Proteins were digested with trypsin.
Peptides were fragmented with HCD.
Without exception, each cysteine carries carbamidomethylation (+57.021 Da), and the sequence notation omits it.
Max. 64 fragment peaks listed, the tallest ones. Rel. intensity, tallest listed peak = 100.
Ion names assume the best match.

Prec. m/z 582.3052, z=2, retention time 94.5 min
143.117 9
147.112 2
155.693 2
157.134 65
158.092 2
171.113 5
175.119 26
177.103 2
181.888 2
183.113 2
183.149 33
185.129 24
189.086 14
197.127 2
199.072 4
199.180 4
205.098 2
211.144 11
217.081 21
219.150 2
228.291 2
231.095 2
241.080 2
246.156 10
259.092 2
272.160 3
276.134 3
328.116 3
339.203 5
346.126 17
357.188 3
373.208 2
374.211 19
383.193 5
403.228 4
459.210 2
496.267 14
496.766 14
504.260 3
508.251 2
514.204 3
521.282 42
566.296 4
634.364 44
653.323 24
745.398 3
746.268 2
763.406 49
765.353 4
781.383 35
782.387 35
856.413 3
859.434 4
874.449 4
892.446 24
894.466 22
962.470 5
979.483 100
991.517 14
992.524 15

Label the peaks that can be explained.
175.119 y1 +R, 246.156 y2 +A, 374.211 y3 +Q, 521.282 y4 +F, 634.364 y5 +L, 763.406 y6 +E, 892.446 y7 +E, 979.483 y8 +S, 185.129 b2 +AL, 272.160 b3 +S, 158.092 y1-NH3, 357.188 y3-NH3, 504.260 y4-NH3, 745.398 y6-H2O, 373.208 y6-H2O^2, 874.449 y7-H2O, 962.470 y8-NH3, 383.193 b4-H2O, 157.134 a2, 189.086 int(SE-CO), 199.072 int(SE-H2O), 217.081 int(SE), 241.080 int(EE-H2O), 259.092 int(EE), 276.134 int(FQ), 328.116 int(SEE-H2O), 346.126 int(SEE), 459.210 int(LSEE)

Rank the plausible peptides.
ALSEELFQAR, high, 99%

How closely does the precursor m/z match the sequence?
The error is -2.1 ppm, given a calculated m/z of 582.3064.

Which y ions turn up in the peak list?
y1, y2, y3, y4, y5, y6, y7 and y8.